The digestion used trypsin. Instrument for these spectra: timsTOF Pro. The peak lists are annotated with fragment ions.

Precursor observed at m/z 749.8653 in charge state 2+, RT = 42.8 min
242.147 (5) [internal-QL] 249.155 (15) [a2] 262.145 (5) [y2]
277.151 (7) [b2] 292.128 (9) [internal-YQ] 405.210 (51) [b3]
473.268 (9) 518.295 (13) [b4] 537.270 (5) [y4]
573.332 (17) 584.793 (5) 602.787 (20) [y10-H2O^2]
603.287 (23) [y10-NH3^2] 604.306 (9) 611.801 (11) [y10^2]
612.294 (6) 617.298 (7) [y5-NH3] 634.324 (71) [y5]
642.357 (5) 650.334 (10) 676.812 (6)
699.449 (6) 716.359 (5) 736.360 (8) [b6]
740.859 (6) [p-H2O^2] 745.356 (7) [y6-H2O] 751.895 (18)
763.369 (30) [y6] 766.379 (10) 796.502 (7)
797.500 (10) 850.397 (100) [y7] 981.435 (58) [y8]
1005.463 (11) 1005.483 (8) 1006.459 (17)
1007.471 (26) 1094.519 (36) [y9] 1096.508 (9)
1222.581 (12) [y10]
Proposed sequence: LYQLMSEPQFSR, probability 99%
PTMs: none; Theoretical neutral mass: 1497.7286 Da; Precursor mass error: -8.4 ppm; Intensity explained: 72%; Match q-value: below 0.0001